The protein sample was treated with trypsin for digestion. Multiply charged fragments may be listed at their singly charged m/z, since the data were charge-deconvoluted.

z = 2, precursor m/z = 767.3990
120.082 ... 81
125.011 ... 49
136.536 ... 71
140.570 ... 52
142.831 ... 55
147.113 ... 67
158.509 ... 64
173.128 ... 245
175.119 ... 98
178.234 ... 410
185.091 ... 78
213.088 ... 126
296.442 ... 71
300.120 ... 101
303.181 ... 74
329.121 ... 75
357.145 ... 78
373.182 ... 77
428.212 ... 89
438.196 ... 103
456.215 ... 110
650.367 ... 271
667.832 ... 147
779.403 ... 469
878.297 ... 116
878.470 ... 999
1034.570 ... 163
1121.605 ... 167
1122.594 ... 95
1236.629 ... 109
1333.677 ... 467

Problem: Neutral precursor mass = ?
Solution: Neutral mass: 1532.783 Da; formula: (m/z − 1.00728) × 2.

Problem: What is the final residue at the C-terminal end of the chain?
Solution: Arginine (R)

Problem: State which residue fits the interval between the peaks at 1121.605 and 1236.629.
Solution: gap=115.024; residue=aspartate (D); residue mass=115.027

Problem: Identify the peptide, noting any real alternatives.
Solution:
* SLPDSGVVEFLSAGR	firm, 99%

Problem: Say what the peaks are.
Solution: 120.082 -> F immonium | 173.128 -> a2 | 175.119 -> y1 | 213.088 -> internal PD | 300.120 -> internal PDS | 303.181 -> y3 | 357.145 -> internal PDSG | 373.182 -> y4-NH3 | 650.367 -> y6 | 779.403 -> y7 | 878.470 -> y8 | 1034.570 -> y10 | 1121.605 -> y11 | 1236.629 -> y12 | 1333.677 -> y13

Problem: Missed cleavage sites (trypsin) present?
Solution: There are none.

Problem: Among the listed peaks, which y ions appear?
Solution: y1, y3, y6, y7, y8, y10, y11, y12 and y13.

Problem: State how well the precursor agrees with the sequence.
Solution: Computed m/z 767.3990, giving 0.0 ppm error.